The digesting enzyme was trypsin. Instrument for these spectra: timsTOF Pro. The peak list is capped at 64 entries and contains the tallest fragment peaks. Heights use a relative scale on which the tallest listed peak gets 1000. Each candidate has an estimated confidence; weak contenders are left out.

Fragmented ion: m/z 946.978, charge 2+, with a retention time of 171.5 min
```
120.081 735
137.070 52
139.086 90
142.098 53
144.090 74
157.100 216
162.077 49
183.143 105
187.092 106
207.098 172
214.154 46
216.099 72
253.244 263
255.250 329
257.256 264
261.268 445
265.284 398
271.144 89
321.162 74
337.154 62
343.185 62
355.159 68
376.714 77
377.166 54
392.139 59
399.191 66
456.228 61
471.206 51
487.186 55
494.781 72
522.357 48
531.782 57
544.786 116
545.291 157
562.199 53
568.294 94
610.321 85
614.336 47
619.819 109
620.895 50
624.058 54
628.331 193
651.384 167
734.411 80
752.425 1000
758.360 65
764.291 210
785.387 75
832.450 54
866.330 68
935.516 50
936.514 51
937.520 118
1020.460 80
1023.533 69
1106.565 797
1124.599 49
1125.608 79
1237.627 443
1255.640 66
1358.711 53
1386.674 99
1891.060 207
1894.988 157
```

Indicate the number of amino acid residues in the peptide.
Length: 14 residues.

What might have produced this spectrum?
(+304.21)-QAFTPSSTMMEVFL, near certain

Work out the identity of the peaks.
752.43 = b4, 1106.57 = b8-H2O, 120.08 = imm(F), 1237.63 = b9-H2O, 651.38 = b3, 1386.67 = b10, 734.41 = b4-H2O, 1023.53 = b7, 1255.64 = b9, 832.45 = b5-NH3, 936.51 = b6, 1124.60 = b8

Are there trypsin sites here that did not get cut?
No missed sites.

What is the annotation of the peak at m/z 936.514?
The ion b6 gives the peak at m/z 936.514; it corresponds to the first 6 residues (QAFTPS), charge 1+.

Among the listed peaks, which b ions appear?
b3, b4, b6, b7, b8, b9 and b10.

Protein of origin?
Ubiquitin-associated protein 2-like isoform X29 (Ubap2l, A0A9J7JBD5), residues 453 to 466; it is shared, with other genes numbering 2.